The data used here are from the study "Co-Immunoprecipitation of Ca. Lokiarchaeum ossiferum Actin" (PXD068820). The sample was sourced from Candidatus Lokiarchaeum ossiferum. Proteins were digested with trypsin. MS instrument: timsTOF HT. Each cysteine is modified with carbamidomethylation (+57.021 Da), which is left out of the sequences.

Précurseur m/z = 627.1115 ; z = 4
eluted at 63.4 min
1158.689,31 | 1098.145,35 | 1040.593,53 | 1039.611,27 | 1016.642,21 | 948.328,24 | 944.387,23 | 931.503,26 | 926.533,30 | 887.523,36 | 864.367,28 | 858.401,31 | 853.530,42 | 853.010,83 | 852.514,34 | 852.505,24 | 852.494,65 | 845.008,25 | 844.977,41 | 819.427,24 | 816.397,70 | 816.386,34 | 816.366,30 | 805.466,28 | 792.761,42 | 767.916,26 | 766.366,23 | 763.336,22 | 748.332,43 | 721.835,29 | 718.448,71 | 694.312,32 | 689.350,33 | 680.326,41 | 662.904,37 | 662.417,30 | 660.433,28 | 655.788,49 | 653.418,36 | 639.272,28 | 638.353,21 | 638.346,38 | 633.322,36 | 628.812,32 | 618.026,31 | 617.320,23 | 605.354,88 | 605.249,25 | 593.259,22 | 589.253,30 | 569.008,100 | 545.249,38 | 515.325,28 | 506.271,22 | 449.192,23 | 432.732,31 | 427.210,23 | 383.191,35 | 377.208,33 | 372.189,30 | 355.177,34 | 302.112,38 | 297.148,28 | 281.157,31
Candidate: ISNLGGIFPGNLIGHEILIRPFK
Assignment confidence: toss-up
Lower-ranked matches: none close
Observed mass: 2504.417 Da
Assigned peaks: y10++ 605.354, y12++ +LI 718.448, y15++ +PGN 852.505, y19++ 1039.611, b7-NH3 638.353